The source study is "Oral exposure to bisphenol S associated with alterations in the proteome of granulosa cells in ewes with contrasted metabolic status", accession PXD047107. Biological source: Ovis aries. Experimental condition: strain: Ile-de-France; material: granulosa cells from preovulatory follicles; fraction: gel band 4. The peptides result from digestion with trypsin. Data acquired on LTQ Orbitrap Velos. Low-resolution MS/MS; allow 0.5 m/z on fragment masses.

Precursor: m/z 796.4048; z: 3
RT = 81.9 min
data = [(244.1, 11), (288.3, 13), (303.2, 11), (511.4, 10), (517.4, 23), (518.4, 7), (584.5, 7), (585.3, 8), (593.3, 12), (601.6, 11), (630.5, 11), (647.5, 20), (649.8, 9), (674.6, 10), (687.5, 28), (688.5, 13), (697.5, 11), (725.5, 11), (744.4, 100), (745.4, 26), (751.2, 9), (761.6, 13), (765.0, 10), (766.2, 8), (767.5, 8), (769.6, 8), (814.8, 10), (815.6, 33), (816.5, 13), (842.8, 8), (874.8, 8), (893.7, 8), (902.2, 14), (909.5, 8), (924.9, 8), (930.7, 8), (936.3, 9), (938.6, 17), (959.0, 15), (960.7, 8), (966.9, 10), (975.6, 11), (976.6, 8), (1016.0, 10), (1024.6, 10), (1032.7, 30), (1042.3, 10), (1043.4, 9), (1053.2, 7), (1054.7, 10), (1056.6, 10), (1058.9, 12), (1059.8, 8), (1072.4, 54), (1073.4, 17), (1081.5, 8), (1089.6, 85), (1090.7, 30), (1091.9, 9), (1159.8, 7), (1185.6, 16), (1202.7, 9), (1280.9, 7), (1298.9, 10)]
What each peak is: 303.2 is y3+ +GAR | 517.4 is y5+ +TL | 630.5 is y6+ +L | 687.5 is y7+ +G | 744.4 is y8+ +G | 815.6 is y9+ +A | 975.6 is y10+ +C(cam) | 1032.7 is y11+ +G | 1089.6 is y12+ +G | 1202.7 is y13+ +I | 902.2 is y18++ | 585.3 is b5+ | 909.5 is b8+ +PLN | 1072.4 is b9+ +Y | 1185.6 is b10+ +L | 936.3 is b18++ | 1298.9 is b11+ or y14-NH3+ | 518.4 is y5+ M+1 | 688.5 is y7+ M+1 | 745.4 is y8+ M+1 | 816.5 is y9+ M+1 | 976.6 is y10+ M+1 | 1073.4 is b9+ M+1 | 1090.7 is y12+ M+1
Sequence: EKPDDPLNYLIGGC(cam)AGGLTLGAR, probability 0.99
Chemical formula: C103H167N29O34S
Bonds covered: 13 of 22
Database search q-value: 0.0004
Order not shown by the fragments: E1-D5, P6-N8, T19-L20, G21-R23